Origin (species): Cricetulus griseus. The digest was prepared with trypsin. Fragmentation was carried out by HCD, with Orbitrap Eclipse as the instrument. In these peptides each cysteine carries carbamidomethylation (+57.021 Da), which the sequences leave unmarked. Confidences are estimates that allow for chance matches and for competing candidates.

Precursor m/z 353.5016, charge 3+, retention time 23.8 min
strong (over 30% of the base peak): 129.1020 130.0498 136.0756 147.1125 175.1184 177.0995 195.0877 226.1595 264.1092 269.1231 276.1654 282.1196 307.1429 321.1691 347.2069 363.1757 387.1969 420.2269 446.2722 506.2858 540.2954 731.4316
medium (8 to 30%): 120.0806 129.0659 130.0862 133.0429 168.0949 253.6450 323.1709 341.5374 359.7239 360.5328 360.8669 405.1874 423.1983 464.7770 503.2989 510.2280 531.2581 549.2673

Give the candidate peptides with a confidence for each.
GHSVEELCK - 99%

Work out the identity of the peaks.
  129.10 y1-H2O
  130.09 y1-NH3
  133.04 C(cam) immonium
  147.11 y1
  195.09 b2
  264.11 b3-H2O
  282.12 b3
  307.14 y2
  363.18 b4-H2O
  420.23 y3
  510.23 b5
  531.26 y4-H2O
  549.27 y4

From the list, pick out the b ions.
b2, b3 and b5.

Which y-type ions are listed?
y1, y2, y3 and y4.